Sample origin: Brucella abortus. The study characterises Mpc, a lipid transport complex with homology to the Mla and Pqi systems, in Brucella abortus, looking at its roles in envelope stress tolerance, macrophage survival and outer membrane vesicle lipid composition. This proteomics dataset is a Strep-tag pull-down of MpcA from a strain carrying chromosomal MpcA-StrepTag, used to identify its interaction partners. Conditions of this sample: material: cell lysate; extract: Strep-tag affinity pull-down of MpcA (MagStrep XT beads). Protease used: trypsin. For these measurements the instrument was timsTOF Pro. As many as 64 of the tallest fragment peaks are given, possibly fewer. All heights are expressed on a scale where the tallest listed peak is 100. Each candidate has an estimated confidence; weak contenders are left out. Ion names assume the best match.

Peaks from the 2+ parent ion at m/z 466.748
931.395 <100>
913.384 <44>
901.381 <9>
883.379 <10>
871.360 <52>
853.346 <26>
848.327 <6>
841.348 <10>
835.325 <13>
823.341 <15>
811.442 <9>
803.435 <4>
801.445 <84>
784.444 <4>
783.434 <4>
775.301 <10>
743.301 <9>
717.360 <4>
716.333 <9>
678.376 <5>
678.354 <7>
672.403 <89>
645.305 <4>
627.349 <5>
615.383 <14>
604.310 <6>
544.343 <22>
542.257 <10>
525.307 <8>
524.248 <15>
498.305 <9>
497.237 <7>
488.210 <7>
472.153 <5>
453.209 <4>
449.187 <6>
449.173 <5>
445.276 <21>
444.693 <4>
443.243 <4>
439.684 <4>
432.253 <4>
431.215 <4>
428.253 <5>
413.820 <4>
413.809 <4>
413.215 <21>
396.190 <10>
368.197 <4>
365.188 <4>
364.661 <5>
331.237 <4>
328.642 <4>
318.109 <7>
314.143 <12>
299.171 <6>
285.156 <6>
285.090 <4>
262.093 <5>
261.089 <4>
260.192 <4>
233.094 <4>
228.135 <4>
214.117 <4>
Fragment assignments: 672.403 (y7), 801.445 (y8), 544.343 (y5), 445.276 (y4), 615.383 (y6), 318.109 (b3), 488.210 (b5), 299.171 (int NAL), 285.156 (int AVN), 428.253 (y4-17), 233.094 (a2), 260.192 (y2), 228.135 (int GAV), 331.237 (y3), 261.089 (b2), 783.434 (y8-18)
Peptide candidates: {"MEGAVNALK": "almost certain, 99%"}
Modified residues: none
Calculated monoisotopic mass: 931.4797 Da
Bonds covered: 7 of 8
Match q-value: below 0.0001
Protein: Ribosome-recycling factor (frr, Q57CY0)
Protein positions: 14-22
Measured neutral mass: 931.481 Da
Residues whose order the peaks leave open: L8-K9